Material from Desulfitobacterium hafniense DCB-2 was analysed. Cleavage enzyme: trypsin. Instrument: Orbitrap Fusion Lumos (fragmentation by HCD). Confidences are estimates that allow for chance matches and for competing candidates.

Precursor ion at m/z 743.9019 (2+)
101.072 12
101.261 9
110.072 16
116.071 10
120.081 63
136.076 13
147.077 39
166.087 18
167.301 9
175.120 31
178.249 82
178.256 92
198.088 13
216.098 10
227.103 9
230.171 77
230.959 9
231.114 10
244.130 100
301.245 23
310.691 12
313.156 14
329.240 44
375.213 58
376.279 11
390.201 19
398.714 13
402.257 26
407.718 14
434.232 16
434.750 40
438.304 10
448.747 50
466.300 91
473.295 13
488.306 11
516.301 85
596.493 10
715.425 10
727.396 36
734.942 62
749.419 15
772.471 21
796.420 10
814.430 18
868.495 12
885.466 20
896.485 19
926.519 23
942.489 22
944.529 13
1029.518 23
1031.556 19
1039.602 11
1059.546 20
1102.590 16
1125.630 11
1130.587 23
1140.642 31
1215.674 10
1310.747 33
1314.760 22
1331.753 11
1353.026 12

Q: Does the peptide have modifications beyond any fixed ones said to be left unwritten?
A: Yes. On the peptide: a TMT 6/10/11-plex tag on the N-terminus.

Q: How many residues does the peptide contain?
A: A total of 11 residues.

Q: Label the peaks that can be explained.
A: y1+ at 147.08; y2+ at 244.13; b1+ at 329.24; b2+ at 466.30; b5+ at 749.42; b5++ at 375.21; b6+ at 896.49; b6++ at 448.75; b7+ at 1059.55; b8+ at 1130.59; y2-NH3+ at 227.10; a1+ at 301.25; a2+ at 438.30; a6+ at 868.50; a7+ at 1031.56; a8+ at 1102.59; immonium Q at 101.07; immonium H at 110.07; immonium F at 120.08; immonium Y at 136.08; cleaved tag at 230.17

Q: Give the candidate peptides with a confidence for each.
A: (tmt)-VHPGEFYALPQ (99%)

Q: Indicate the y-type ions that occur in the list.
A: y1 and y2.

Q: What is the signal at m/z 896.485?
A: Ion b6+ is the peak at m/z 896.485: the first 6 residues (VHPGEF), charge 1+.